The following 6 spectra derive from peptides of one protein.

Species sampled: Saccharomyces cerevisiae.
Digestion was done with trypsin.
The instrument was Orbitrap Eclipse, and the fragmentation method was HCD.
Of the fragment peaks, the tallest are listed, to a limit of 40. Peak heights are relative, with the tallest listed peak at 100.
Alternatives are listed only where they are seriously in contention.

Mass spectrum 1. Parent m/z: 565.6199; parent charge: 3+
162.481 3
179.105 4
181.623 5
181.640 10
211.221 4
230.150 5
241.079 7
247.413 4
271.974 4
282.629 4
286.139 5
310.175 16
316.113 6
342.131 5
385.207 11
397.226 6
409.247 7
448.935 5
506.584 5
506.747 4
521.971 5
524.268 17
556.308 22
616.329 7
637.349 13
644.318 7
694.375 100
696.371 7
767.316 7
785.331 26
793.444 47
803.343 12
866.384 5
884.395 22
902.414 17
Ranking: {"EETKEEGVVGLDVYK": "confident"}
Identified fragments: y2+ at 310.18 | y3+ at 409.25 | y4+ at 524.27 | y5+ at 637.35 | y6+ at 694.38 | y7+ at 793.44 | y7++ at 397.23 | b7+ at 803.34 | b8+ at 902.41 | b2-H2O+ at 241.08 | b3-H2O+ at 342.13 | b7-H2O+ at 785.33 | b8-H2O+ at 884.40 | TK internal at 230.15 | EGV internal at 286.14 | EEG internal at 316.11 | EGVV internal at 385.21

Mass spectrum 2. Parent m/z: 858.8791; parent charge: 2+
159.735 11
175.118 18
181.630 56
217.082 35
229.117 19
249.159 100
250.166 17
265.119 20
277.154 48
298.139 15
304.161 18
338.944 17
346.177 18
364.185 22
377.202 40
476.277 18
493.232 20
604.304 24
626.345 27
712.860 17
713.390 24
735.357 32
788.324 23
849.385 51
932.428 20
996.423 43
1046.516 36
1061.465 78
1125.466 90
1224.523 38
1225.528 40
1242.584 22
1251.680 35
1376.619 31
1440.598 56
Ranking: {"LYSEVEM(ox)NMNSVER": "confident"}
Identified fragments: y1+ at 175.12 | y2+ at 304.16 | y5+ at 604.30 | y6+ at 735.36 | y7+ at 849.39 | y8+ at 996.42 | y9+ at 1125.47 | y10+ at 1224.52 | y12+ at 1440.60 | b2+ at 277.15 | b3+ at 364.19 | b4+ at 493.23 | y8-CH4SO+ at 932.43 | y9-CH4SO+ at 1061.47 | b3-H2O+ at 346.18 | a2+ at 249.16 | SE internal at 217.08 | EV internal at 229.12 | y10+ isotope at 1225.53

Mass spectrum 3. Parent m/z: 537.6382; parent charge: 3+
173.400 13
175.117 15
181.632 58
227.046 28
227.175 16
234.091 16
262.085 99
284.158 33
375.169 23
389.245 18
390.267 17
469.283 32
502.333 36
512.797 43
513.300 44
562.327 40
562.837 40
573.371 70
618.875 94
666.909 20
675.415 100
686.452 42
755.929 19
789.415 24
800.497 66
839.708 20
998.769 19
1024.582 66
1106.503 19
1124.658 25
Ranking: {"TC(cam)ILVSHNIALTLR": "confident"}
Identified fragments: y1+ at 175.12 | y3+ at 389.25 | y4+ at 502.33 | y5+ at 573.37 | y6+ at 686.45 | y7+ at 800.50 | y8++ at 469.28 | y9+ at 1024.58 | y9++ at 512.80 | y10++ at 562.33 | y11++ at 618.88 | y12++ at 675.42 | b2+ at 262.09 | b3+ at 375.17 | y12-NH3++ at 666.91 | a2+ at 234.09 | IL internal at 227.18 | y9++ isotope at 513.30

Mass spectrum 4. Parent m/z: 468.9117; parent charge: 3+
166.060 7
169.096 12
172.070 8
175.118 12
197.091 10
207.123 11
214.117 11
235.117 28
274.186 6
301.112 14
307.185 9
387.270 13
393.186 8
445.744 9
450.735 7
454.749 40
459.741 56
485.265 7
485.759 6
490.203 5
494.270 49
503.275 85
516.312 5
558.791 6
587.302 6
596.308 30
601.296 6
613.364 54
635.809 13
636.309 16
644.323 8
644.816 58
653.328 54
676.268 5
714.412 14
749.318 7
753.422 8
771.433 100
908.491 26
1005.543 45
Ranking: {"VNGEPHGTPEIVR": "confident"}
Identified fragments: y1+ at 175.12 | y2+ at 274.19 | y3+ at 387.27 | y4+ at 516.31 | y5+ at 613.36 | y5++ at 307.19 | y6+ at 714.41 | y7+ at 771.43 | y8+ at 908.49 | y8++ at 454.75 | y9+ at 1005.54 | y9++ at 503.28 | y11++ at 596.31 | y12++ at 653.33 | b2+ at 214.12 | y7-H2O+ at 753.42 | y8-H2O++ at 445.74 | y9-H2O++ at 494.27 | y10-H2O++ at 558.79 | y11-H2O++ at 587.30 | y12-H2O++ at 644.32 | y12-NH3++ at 644.82 | b2-NH3+ at 197.09 | NG internal at 172.07 | PH-CO internal at 207.12 | PH internal at 235.12 | NGE internal at 301.11 | PHGT internal at 393.19

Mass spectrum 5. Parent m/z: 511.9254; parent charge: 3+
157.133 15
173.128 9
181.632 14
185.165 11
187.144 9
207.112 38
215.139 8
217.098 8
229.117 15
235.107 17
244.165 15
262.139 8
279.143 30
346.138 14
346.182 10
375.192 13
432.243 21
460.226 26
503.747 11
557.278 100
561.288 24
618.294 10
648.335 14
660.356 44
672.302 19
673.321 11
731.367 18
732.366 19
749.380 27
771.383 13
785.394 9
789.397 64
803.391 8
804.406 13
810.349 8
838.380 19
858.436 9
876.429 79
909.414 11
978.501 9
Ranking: {"KYDQLTIDPNGNR": "confident"}
Identified fragments: y3+ at 346.18 | y4+ at 460.23 | y5+ at 557.28 | y5++ at 279.14 | y6+ at 672.30 | y7+ at 785.39 | b5+ at 648.34 | b6+ at 749.38 | b6++ at 375.19 | b6-H2O+ at 731.37

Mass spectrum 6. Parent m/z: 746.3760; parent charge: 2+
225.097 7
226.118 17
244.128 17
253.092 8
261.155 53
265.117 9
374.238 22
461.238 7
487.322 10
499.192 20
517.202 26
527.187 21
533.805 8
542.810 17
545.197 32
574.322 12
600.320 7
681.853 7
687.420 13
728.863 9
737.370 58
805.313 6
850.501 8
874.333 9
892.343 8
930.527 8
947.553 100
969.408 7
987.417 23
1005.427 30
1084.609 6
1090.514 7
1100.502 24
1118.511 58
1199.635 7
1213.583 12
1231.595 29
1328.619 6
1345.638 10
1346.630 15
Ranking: {"EYDHPYSLLLNK": "confident"}
Identified fragments: y2+ at 261.16 | y3+ at 374.24 | y4+ at 487.32 | y7+ at 850.50 | y8+ at 947.55 | y9+ at 1084.61 | y9++ at 542.81 | y10+ at 1199.64 | y10++ at 600.32 | y11++ at 681.85 | b4+ at 545.20 | b6+ at 805.31 | b7+ at 892.34 | b8+ at 1005.43 | b9+ at 1118.51 | b10+ at 1231.60 | b11+ at 1345.64 | y2-NH3+ at 244.13 | y8-NH3+ at 930.53 | y9-H2O++ at 533.81 | b4-H2O+ at 527.19 | b7-H2O+ at 874.33 | b8-H2O+ at 987.42 | b9-H2O+ at 1100.50 | b10-H2O+ at 1213.58 | b11-NH3+ at 1328.62 | a2+ at 265.12 | a4+ at 517.20 | a9+ at 1090.51 | p-H2O++ at 737.37 | DH-CO internal at 225.10 | DH internal at 253.09 | PYSL internal at 461.24 | PYSLL internal at 574.32 | b11+ isotope at 1346.63

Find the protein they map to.
ATP-dependent bile acid permease (YBT1, P32386).